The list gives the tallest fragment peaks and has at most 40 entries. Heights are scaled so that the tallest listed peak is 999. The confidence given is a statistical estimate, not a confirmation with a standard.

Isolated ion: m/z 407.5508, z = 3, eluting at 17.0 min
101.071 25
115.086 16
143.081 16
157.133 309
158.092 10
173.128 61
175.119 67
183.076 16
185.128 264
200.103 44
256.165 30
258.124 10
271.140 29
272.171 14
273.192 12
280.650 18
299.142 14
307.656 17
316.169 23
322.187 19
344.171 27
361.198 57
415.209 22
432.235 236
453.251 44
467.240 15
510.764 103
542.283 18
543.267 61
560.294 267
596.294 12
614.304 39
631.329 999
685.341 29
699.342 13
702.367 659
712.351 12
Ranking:
* TVDGRIQEFR [high]
PTMs: none
Precursor error: -0.3 ppm
Bond coverage: 5 of 9
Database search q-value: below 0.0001
Source protein: Organic solvent tolerance-like N-terminal domain-containing protein (Amuc_0678, B2UPY0)
Organism: Akkermansia muciniphila
Observed mass: 1219.631 Da
Marked peaks: Imm-Q (101.071), y1-NH3 (158.092), a2 (173.128), y1 (175.119), y2 (322.187), y7++ (453.251), y8++ (510.764), y9++ (560.294)
Probable co-eluting peptide: LAAQAWR [z=2] - b2 (185.128), b3 (256.165), y2 (361.198), y3 (432.235), y5 (631.329), y6 (702.367)

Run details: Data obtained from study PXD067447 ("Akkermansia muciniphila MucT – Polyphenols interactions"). The sample originates from Akkermansia muciniphila ATCC BAA-835. Sample conditions: strain: MucT (ATCC BAA-835); material: cells; medium: basal medium; treatment: vehicle control; time: 21 h. Proteins were subjected to digestion with trypsin. Fragment spectra were generated by HCD and measured on Orbitrap Exploris 480.